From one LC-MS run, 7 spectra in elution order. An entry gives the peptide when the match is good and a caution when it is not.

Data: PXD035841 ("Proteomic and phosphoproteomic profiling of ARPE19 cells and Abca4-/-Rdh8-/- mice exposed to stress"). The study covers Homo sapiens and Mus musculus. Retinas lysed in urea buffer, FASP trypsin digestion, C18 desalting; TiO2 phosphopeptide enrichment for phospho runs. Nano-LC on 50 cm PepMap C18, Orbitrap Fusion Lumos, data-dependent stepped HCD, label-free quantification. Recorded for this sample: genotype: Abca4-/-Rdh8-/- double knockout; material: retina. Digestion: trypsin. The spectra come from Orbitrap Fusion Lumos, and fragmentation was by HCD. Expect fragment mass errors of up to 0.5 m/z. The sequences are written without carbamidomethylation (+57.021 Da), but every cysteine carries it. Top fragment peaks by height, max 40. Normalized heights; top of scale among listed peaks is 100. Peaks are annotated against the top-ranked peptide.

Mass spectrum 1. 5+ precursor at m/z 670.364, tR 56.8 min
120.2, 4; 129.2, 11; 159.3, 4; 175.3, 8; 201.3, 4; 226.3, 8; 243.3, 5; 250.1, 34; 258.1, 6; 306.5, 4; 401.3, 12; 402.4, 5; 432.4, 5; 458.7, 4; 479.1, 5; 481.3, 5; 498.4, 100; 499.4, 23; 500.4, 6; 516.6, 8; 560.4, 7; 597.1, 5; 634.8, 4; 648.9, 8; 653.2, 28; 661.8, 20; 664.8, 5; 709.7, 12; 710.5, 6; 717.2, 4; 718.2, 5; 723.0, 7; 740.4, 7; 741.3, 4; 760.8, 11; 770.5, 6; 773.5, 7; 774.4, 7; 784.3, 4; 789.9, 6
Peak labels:
498.4  y4
250.1  y4^2
653.2  b12^2
499.4  y4 M+1
401.3  y3
709.7  b13^2
760.8  b22^3
175.3  y1
560.4  b5
773.5  b14^2
770.5  b7
432.4  b4
481.3  y4-17
402.4  y3 M+1
201.3  y3^2
120.2  imm(F)
What it could be:
#1 LGFNKPIPKPPDLQPGASNHGISLQEIPPER at M+1, 0.80
#2 LGFNKPIPKPPDLQPGASN(deam)HGISLQEIPPER, 0.15
A deamidated peptide is hard to tell from a heavier isotope of the unmodified one.
Protein: Retinal guanylyl cyclase 1 (Gucy2e, P52785)
Position in protein: 1063-1093

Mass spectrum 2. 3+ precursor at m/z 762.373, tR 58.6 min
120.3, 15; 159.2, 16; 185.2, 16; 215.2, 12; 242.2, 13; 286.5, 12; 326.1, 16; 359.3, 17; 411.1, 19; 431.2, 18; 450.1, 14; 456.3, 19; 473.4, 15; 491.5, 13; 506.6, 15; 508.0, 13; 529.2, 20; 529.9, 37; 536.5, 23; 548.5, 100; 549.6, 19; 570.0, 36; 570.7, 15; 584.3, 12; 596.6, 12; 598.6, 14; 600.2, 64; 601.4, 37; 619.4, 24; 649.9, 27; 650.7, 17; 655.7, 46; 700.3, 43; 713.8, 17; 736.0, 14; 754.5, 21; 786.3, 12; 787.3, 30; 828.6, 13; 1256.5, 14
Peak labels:
600.2  y6
655.7  b11^2
787.3  b13^2
536.5  b4
529.2  y5
411.1  b7^2
326.1  b5^2
120.3  imm(F)
598.6  b10^2
828.6  y8
491.5  b8^2
What it could be:
#1 REHIN(deam)LGCDVDFDIAGPSIR, 0.85
#2 REHINLGCDVDFDIAGPSIR at M+1, 0.05
A deamidated peptide is hard to tell from a heavier isotope of the unmodified one.
Modified residues: deamidation on N5
Protein: Non-selective voltage-gated ion channel VDAC1 (Vdac1, Q60932)
Position in protein: 133-152

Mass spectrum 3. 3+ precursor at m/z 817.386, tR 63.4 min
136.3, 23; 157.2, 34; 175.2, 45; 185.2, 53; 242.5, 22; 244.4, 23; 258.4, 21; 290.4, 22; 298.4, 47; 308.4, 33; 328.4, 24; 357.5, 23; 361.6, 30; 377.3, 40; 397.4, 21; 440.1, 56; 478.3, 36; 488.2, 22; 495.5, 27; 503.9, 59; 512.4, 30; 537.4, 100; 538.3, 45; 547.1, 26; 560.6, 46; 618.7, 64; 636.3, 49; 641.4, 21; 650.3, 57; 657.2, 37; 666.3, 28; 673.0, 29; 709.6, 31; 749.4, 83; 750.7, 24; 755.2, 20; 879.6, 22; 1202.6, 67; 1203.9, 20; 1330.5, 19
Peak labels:
537.4  y4
749.4  b8
1202.6  y10
503.9  b10^2
650.3  y5
440.1  b9^2
636.3  b7
560.6  b11^2
175.2  y1
538.3  y4 M+1
377.3  y3
478.3  b5
157.2  y1-18
308.4  b3
673.0  b13-18^2
666.3  y11^2
136.3  imm(Y)
290.4  y2
1330.5  y11
What it could be:
#1 GLHGLSALEQLQDGGCYLCSDR at M+1, 0.98
Modified residues: only the fixed ones
Protein: Retinitis pigmentosa 1-like 1 protein (Rp1l1, Q8CGM2)
Position in protein: 94-115

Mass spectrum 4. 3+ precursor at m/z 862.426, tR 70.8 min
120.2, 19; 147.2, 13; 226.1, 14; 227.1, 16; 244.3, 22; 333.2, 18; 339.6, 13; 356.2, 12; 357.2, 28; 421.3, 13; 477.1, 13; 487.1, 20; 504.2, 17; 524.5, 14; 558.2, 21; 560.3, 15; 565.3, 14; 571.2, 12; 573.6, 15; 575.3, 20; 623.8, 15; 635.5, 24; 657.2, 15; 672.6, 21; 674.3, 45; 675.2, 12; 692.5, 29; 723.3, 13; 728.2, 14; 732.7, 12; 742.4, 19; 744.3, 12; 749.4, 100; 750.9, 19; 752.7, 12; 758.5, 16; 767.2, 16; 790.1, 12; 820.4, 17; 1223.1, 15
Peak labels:
749.4  y8
674.3  b6
692.5  y7
357.2  b3
635.5  y6
244.3  b2
575.3  b5
120.2  imm(F)
333.2  y2
820.4  y9
504.2  b4
227.1  b2-17
767.2  b15-18^2
226.1  b2-18
477.1  y4
147.2  y1
675.2  b6 M+1
732.7  b14^2
What it could be:
#1 QDLFAVDTQTGSVTSLTAGGSAGSWK at M+1, 0.98
Modified residues: none
Protein: Acylamino-acid-releasing enzyme (Apeh, Q8R146)
Position in protein: 386-411

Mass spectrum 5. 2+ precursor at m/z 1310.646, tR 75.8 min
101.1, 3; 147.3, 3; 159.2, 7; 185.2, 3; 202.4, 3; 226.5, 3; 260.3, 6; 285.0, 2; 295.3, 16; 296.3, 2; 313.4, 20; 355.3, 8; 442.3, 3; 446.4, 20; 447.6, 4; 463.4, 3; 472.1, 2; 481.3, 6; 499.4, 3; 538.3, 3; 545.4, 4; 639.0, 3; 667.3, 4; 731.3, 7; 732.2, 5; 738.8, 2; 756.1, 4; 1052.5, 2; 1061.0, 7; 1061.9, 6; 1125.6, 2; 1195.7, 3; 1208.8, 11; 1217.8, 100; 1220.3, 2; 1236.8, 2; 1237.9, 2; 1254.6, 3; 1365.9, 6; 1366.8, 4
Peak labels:
446.4  y3
731.3  y5
1061.0  y18^2
1365.9  y11
260.3  y2
481.3  b5-18
545.4  y4
1366.8  y11 M+1
499.4  b5
147.3  y1
1195.7  y9
1254.6  b12
1236.8  b12-18
What it could be:
#1 SVPSQPQESTNVGLYEGDWVWLK at M+1, 0.85
#2 something unlisted, 0.15
Modified residues: none
Protein: Retinal guanylyl cyclase 1 (Gucy2e, P52785)
Position in protein: 544-566

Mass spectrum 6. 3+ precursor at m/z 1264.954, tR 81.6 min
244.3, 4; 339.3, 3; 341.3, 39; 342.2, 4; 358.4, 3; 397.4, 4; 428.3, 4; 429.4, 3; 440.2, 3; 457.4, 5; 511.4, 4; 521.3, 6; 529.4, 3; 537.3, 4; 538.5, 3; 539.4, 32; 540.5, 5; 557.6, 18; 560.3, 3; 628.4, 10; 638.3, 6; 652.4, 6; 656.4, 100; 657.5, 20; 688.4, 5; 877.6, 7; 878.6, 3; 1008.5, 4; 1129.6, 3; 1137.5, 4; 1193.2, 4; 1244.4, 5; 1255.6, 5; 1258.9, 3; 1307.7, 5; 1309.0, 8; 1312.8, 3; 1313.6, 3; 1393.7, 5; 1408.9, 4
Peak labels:
656.4  b6
341.3  y3
539.4  y5
657.5  b6 M+1
557.6  b5
628.4  a6
877.6  y8
521.3  y5-18
652.4  y6
1307.7  y12
540.5  y5 M+1
244.3  y2
1408.9  y13
1008.5  y9
1258.9  prec-18^3
529.4  a5
878.6  y8 M+1
What it could be:
#1 KAEEVVPPAMYQFSQYVCQQTGLEMPQLPTPPK at M+1, 0.55
#2 KAEEVVPPAMYQFSQ(deam)YVCQQTGLEMPQLPTPPK, 0.10
#3 KAEEVVPPAMYQ(deam)FSQYVCQQTGLEMPQLPTPPK, 0.10
#4 KAEEVVPPAMYQFSQYVCQ(deam)QTGLEMPQLPTPPK, 0.05
#5 something unlisted, 0.20

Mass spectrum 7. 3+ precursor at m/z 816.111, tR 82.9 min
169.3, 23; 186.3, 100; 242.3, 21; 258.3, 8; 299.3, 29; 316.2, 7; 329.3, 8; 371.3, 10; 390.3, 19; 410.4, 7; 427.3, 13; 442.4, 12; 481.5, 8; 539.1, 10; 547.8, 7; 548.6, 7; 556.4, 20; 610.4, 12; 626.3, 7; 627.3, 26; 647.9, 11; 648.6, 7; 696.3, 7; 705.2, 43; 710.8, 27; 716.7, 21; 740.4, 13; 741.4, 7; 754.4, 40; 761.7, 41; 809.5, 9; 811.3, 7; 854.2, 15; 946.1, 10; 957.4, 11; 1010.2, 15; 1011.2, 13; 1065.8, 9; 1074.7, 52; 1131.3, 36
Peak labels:
186.3  b2
1074.7  y19^2
705.2  y12^2
761.7  y13^2
1131.3  y20^2
299.3  b3
627.3  b6
556.4  b5
390.3  y3
854.2  y15^2
427.3  b4
740.4  b7
610.4  b6-17
647.9  y11^2
957.4  y8
946.1  y17^2
1065.8  y19-18^2
809.5  y14-18^2
547.8  y9^2
696.3  y12-18^2
811.3  b8
741.4  b7 M+1
410.4  b4-17
What it could be:
#1 GQIQEAIALIN(deam)SLHPELLDTNR, 0.75
#2 GQIQEAIALINSLHPELLDTNR at M+1, 0.10
#3 something unlisted, 0.15
A deamidated peptide is hard to tell from a heavier isotope of the unmodified one.